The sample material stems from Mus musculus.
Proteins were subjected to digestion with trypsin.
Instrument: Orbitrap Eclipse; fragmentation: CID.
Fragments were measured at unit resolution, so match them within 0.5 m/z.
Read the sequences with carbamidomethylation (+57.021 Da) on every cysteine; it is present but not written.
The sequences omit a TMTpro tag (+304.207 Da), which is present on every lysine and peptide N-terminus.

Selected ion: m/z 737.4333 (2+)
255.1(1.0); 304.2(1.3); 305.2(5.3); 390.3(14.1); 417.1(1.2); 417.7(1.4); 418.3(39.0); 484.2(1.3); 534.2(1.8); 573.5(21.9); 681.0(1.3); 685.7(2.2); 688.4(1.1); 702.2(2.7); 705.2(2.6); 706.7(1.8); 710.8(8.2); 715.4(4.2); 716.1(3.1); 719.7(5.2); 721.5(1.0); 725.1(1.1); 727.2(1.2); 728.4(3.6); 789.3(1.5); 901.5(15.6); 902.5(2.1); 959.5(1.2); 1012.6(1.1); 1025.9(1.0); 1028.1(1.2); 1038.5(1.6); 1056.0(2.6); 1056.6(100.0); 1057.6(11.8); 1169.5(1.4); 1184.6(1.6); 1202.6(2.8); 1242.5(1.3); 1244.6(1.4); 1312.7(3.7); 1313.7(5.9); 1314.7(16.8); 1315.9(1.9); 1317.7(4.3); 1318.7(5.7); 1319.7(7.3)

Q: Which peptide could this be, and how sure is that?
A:
1) IPGLTDTTVPR [firm, 99%]

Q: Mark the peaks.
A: 390.3 (a1) | 418.3 (b1) | 573.5 (y5) | 728.4 (p-H2O 2+) | 901.5 (b6) | 1056.6 (y10) | 1057.6 (y10 isotope) | 1202.6 (b9)

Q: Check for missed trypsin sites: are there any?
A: There are none.